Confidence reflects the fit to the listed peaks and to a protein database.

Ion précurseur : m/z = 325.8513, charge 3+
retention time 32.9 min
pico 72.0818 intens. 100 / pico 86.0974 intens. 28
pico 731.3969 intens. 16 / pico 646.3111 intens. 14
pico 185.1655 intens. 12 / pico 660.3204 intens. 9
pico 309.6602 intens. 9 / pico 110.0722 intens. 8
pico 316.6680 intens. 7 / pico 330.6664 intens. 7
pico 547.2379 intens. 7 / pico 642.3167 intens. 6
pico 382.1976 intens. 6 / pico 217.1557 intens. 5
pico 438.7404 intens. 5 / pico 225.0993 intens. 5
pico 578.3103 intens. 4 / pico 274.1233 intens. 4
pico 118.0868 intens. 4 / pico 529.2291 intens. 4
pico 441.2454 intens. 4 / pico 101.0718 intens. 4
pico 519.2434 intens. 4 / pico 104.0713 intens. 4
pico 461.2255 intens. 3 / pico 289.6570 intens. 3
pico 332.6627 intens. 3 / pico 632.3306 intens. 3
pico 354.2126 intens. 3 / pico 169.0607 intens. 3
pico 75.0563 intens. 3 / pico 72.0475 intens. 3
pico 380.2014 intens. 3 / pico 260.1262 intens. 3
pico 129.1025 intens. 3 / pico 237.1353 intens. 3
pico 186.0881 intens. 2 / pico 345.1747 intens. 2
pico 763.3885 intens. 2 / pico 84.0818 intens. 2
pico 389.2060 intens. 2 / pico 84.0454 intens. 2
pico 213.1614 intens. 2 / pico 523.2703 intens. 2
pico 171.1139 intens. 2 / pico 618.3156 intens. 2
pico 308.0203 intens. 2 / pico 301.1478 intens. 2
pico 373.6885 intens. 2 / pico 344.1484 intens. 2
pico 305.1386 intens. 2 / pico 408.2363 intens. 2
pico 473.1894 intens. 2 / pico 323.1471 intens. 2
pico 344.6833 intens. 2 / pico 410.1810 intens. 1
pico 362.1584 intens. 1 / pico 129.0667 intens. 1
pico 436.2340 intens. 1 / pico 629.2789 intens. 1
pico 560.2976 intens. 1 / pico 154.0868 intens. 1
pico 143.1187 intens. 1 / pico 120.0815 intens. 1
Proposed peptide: VLGQHSHVV, probability 0.99
PTMs: none; Formula: C43H70N14O12; Calculated mass: 974.5298 Da; Precursor mass error: +2.4 ppm; Bond coverage: 7 of 8; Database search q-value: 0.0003; Protein match: Wee1-like protein kinase (WEE1, P30291); Protein positions: 352-360; Measured neutral mass: 974.532 Da; Residues whose order the peaks leave open: G3-Q4
Annotated peaks:
pico 72.0818 intens. 100 imm V / pico 86.0974 intens. 28 imm L/I
pico 731.3969 intens. 16 n/a / pico 646.3111 intens. 14 n/a
pico 185.1655 intens. 12 a_2 / pico 660.3204 intens. 9 n/a
pico 309.6602 intens. 9 n/a / pico 110.0722 intens. 8 imm H
pico 316.6680 intens. 7 n/a / pico 330.6664 intens. 7 n/a
pico 547.2379 intens. 7 n/a / pico 642.3167 intens. 6 n/a
pico 382.1976 intens. 6 y_7++ / pico 217.1557 intens. 5 y_2
pico 438.7404 intens. 5 y_8++ / pico 225.0993 intens. 5 int. HS
pico 578.3103 intens. 4 y_5 / pico 274.1233 intens. 4 n/a
pico 118.0868 intens. 4 y_1 / pico 529.2291 intens. 4 n/a
pico 441.2454 intens. 4 y_4 / pico 101.0718 intens. 4 imm Q
pico 519.2434 intens. 4 n/a / pico 104.0713 intens. 4 n/a
pico 461.2255 intens. 3 int. HSHV / pico 289.6570 intens. 3 y_5++
pico 332.6627 intens. 3 n/a / pico 632.3306 intens. 3 n/a
pico 354.2126 intens. 3 y_3 / pico 169.0607 intens. 3 n/a
pico 75.0563 intens. 3 n/a / pico 72.0475 intens. 3 n/a
pico 380.2014 intens. 3 b_7++ / pico 260.1262 intens. 3 n/a
pico 129.1025 intens. 3 n/a / pico 237.1353 intens. 3 int. HV
pico 186.0881 intens. 2 int. GQ / pico 345.1747 intens. 2 y_6-NH3++
pico 763.3885 intens. 2 y_7 / pico 84.0818 intens. 2 n/a
pico 389.2060 intens. 2 n/a / pico 84.0454 intens. 2 imm Q-NH3
pico 213.1614 intens. 2 b_2 / pico 523.2703 intens. 2 n/a
pico 171.1139 intens. 2 int. LG / pico 618.3156 intens. 2 n/a
pico 308.0203 intens. 2 n/a / pico 301.1478 intens. 2 n/a
pico 373.6885 intens. 2 y_7-NH3++ / pico 344.1484 intens. 2 int. HSH-H2O
pico 305.1386 intens. 2 n/a / pico 408.2363 intens. 2 n/a
pico 473.1894 intens. 2 n/a / pico 323.1471 intens. 2 int. GQH
pico 344.6833 intens. 2 y_6-H2O++ / pico 410.1810 intens. 1 int. GQHS
pico 362.1584 intens. 1 int. HSH / pico 129.0667 intens. 1 n/a
pico 436.2340 intens. 1 int. LGQH / pico 629.2789 intens. 1 n/a
pico 560.2976 intens. 1 y_5-H2O / pico 154.0868 intens. 1 n/a
pico 143.1187 intens. 1 int. LG-CO / pico 120.0815 intens. 1 n/a

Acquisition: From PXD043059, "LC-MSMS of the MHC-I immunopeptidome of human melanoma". Sample species: Homo sapiens. Sample conditions: extract: MHC class I immunoprecipitated peptides. Enzyme: none (no digestion step). Spectrometer: orbitrap.